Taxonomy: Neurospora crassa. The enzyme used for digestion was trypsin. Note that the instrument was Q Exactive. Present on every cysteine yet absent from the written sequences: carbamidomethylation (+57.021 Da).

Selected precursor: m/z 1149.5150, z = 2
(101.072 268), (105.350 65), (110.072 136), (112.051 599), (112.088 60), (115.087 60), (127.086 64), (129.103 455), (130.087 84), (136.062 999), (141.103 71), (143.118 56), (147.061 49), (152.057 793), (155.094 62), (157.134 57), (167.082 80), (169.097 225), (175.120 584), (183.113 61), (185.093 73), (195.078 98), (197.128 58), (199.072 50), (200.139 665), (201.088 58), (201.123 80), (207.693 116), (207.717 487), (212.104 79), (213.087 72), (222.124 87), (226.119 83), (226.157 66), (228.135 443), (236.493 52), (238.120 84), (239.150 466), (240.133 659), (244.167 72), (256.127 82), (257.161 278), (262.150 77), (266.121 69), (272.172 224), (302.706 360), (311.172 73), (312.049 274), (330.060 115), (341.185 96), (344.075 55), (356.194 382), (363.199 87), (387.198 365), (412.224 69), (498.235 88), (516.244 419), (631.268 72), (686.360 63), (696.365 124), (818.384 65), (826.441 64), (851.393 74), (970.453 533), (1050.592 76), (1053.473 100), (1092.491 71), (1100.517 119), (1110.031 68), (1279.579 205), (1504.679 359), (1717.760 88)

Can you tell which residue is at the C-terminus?
Arginine, i.e. R.

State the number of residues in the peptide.
19 amino acid residues.

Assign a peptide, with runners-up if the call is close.
NIQKPDPQPET(+79.97)PIEDEPDR
Reliability: firm, 99%

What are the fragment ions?
101.072 → Imm-Q
112.088 → Imm-R-NH3
175.120 → y1
200.139 → a2
228.135 → b2
341.185 → int(KPD)
356.194 → b3
387.198 → y3
498.235 → y4-H2O
516.244 → y4
631.268 → y5
696.365 → b6
970.453 → y8
1053.473 → y9-H3PO4
1092.491 → y18++
1100.517 → precursor-H3PO4++
1279.579 → y11-H3PO4
1504.679 → y13-H3PO4

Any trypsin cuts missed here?
There are none.

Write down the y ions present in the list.
y1, y3, y4, y5, y8 and y18.

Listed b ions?
b2, b3 and b6.

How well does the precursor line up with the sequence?
The error is -2.5 ppm relative to the theoretical m/z of 1149.5179.